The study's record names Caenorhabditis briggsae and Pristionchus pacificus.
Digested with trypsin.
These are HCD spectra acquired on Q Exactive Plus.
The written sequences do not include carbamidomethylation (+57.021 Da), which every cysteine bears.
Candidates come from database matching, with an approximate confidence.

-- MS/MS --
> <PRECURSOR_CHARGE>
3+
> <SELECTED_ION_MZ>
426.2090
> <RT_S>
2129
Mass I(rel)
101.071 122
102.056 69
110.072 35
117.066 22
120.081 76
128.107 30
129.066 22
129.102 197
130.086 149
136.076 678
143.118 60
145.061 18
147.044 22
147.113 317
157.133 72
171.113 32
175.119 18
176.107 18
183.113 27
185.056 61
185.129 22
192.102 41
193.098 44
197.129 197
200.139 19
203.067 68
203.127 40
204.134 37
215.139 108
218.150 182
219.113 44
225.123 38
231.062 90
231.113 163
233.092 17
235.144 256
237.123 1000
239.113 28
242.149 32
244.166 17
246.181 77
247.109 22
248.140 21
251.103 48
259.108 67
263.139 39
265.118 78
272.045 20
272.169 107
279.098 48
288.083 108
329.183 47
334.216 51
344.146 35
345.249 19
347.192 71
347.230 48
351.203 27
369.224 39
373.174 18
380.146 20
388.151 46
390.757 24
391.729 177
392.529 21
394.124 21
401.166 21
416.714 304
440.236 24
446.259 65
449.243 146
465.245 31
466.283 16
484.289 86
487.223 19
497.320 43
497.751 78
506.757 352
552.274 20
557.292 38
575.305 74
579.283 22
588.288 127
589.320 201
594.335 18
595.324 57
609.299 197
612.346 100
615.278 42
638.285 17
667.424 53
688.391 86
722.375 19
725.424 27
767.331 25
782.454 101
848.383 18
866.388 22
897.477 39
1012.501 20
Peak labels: 101.071 [imm. Q], 110.072 [imm. H], 129.102 [y1-H2O], 130.086 [y1-NH3], 136.076 [imm. Y], 143.118 [internal-GL-CO], 147.113 [y1], 171.113 [internal-GL], 203.067 [internal-DD-CO], 231.062 [internal-DD], 237.123 [a2], 239.113 [internal-HT], 246.181 [y2], 247.109 [b2-H2O], 251.103 [internal-YD-CO], 265.118 [b2], 279.098 [internal-YD], 288.083 [internal-DDG], 347.230 [y3], 380.146 [b3], 391.729 [y7 2+], 392.529 [y10 3+], 394.124 [internal-YDD], 401.166 [internal-DDGL], 440.236 [y8-H2O 2+], 449.243 [y8 2+], 466.283 [y4-H2O], 484.289 [y4], 497.751 [y9-H2O 2+], 506.757 [y9 2+], 579.283 [y10-H2O 2+], 588.288 [y10 2+], 594.335 [y5-H2O], 595.324 [y5-NH3], 612.346 [y5], 725.424 [y6], 782.454 [y7], 897.477 [y8], 1012.501 [y9]
Peptide call: TYDDGLQHTVK
Estimated probability: 0.90
Formula: C55H85N15O20 | Error: -3.4 ppm | Explained intensity: 56% | Cleavages seen: 10 of 10 | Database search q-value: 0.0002 | From protein: Lam-3 (WBGene00109058, A0A2A6BM23) | Taxon: Pristionchus pacificus | Residues the ladder does not order: none
Apparently also in the isolation window: AIGIKPPR/2 at m/z 426.28, with 175.119 [y1], 185.129 [b2], 242.149 [b3], 369.224 [y3], 497.320 [y4], 667.424 [y6]